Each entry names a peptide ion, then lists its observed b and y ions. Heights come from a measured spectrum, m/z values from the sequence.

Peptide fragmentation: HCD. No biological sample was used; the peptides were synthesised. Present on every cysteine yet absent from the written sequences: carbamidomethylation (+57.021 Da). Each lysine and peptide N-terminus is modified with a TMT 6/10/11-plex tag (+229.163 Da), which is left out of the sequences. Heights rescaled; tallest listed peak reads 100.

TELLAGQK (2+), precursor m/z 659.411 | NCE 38
331.218	43	b1
376.276	60	y1
460.260	100	b2
504.334	16	y2
561.356	66	y3
573.345	75	b3
632.393	66	y4
686.429	53	b4
745.477	30	y5
757.466	29	b5
814.487	12	b6
858.561	18	y6
942.546	11	b7
987.604	13	y7

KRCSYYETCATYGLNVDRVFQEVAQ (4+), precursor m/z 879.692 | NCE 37
147.076	100	y1
218.114	69	y2
317.182	4	y3
482.592	4	b7^3
495.800	3	b4^2
516.274	4	b8^3
569.618	10	b9^3
577.331	3	b5^2
587.428	6	b1
593.297	6	b10^3
626.980	4	b11^3
658.863	6	b6^2
700.341	6	b13^3
709.375	7	y12^2
723.384	29	b7^2
773.908	16	b8^2
853.923	17	b9^2
889.442	34	b10^2
899.449	21	b18^3
932.472	8	b19^3
939.966	38	b11^2
976.521	7	y8
981.495	20	b20^3
1021.497	11	b12^2
1024.181	27	b21^3
1050.008	27	b13^2
1067.195	70	b22^3
1091.548	14	y9
1100.218	9	b23^3
1106.550	5	b14^2
1163.572	8	b15^2
1190.616	4	y10
1270.619	9	b17^2

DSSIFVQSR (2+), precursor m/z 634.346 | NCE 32
175.119	36	y1
262.151	9	y2
345.197	29	b1
390.210	10	y3
432.229	7	b2
489.278	7	y4
519.261	21	b3
632.345	61	b4
636.346	15	y5
749.430	10	y6
779.414	100	b5
836.462	18	y7
878.482	61	b6
923.495	75	y8
1006.541	31	b7
1093.573	25	b8